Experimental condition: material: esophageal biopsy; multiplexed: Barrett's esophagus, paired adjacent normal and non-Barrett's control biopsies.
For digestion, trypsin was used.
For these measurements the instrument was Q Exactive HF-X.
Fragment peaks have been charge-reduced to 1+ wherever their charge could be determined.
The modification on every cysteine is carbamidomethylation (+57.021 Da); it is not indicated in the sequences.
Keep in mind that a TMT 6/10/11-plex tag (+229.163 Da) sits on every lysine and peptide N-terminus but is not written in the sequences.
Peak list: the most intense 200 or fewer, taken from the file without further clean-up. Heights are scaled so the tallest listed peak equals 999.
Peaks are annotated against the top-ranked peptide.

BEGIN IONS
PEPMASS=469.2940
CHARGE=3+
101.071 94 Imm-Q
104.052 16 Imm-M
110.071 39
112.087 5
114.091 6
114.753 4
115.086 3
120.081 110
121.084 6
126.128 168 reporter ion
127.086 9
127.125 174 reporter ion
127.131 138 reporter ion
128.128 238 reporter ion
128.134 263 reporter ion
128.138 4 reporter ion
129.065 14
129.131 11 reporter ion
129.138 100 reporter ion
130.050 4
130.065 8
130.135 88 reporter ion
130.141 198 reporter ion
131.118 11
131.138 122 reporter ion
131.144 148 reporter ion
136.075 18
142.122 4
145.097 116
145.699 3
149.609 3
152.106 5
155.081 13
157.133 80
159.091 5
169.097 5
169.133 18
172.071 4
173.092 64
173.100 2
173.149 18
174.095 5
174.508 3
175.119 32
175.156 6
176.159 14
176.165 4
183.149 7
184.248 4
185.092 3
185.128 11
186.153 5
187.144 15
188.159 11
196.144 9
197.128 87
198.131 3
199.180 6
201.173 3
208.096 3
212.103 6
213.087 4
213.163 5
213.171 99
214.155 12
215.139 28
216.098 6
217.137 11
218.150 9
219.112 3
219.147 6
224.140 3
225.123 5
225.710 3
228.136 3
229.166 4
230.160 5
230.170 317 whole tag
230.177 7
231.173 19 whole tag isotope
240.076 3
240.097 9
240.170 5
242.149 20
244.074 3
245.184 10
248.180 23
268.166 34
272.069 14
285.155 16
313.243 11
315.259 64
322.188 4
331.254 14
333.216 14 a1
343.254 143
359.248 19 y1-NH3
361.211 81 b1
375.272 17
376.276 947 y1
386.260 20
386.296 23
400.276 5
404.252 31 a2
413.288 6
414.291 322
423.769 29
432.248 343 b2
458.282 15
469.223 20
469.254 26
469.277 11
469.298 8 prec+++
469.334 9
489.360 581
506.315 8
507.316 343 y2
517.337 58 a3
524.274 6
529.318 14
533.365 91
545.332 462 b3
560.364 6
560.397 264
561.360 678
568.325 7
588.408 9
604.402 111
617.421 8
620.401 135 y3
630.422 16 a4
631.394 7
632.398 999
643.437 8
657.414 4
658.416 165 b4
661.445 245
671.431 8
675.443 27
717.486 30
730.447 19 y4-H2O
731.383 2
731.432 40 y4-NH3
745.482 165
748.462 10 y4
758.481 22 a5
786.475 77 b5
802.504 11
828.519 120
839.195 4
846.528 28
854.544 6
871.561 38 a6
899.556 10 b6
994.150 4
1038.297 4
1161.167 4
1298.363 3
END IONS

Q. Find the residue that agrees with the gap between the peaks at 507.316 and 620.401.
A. A gap of 113.085 fits leucine or isoleucine (L/I), residue mass 113.084.

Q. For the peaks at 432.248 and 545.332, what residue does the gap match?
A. They sit 113.084 apart, and that matches leucine or isoleucine (L/I) (residue mass 113.084).

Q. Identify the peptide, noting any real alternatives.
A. MAILQIMK
Estimated confidence: 0.99

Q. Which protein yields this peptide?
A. Transcription intermediary factor 1-beta (TRIM28, Q13263), residues 297 to 304.